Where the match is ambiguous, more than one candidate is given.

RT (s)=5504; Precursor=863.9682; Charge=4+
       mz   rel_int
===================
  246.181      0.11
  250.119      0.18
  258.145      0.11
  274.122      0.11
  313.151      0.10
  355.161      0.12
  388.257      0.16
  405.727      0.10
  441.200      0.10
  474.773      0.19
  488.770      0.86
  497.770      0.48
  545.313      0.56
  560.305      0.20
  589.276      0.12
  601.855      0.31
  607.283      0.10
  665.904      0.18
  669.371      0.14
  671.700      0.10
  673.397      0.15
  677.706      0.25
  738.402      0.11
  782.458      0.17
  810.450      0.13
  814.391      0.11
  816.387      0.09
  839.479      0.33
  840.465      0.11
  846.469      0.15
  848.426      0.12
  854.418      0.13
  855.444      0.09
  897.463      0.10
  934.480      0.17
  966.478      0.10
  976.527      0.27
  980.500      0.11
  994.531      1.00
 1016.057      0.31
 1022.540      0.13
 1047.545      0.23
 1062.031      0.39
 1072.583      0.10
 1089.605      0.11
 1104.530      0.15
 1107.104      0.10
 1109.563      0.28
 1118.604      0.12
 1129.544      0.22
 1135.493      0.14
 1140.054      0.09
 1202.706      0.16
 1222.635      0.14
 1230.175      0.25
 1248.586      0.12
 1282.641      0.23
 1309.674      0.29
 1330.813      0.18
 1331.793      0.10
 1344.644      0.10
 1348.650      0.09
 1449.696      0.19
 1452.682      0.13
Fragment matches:
388.257  y3 +LQK
560.305  y5 +GD
673.397  y6 +I
810.450  y7 +H
405.727  y7 2+
994.531  y9 +PS
497.770  y9 2+
1109.563  y10 +D
1222.635  y11 +L
1309.674  y12 +S
934.480  y18 2+
1062.031  y21 2+ +PGT
669.371  b6
782.458  b7 +L
839.479  b8 +G
976.527  b9 +H
488.770  b9 2+
1089.605  b10 +I
545.313  b10 2+
1202.706  b11 +L
601.855  b11 2+
1330.813  b12 +K
665.904  b12 2+
1016.057  b20 2+
677.706  b20 3+
1072.583  b21 2+ +L
1230.175  b24 2+ +SLD
1022.540  b30 3+
258.145  y2-NH3
738.402  y14-H2O 2+
1107.104  b22-H2O 2+
313.151  internal SPQ
607.283  internal PSHIGD
Peptide matches:
1. RTSPQVLGHILKPGTTESGALSLDPSHIGDLQK, 0.99
Modifications: none; Elemental formula: C150H250N44O49; Share of listed intensity explained: 67%; Protein match: FMR1-interacting protein NUFIP2 (Nufip2, Q5F2E7)

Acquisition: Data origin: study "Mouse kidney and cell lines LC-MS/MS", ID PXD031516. The sample was prepared from Mus musculus. Experimental condition: genotype: wild type. The digest was prepared with trypsin. Fragment ions were generated by HCD.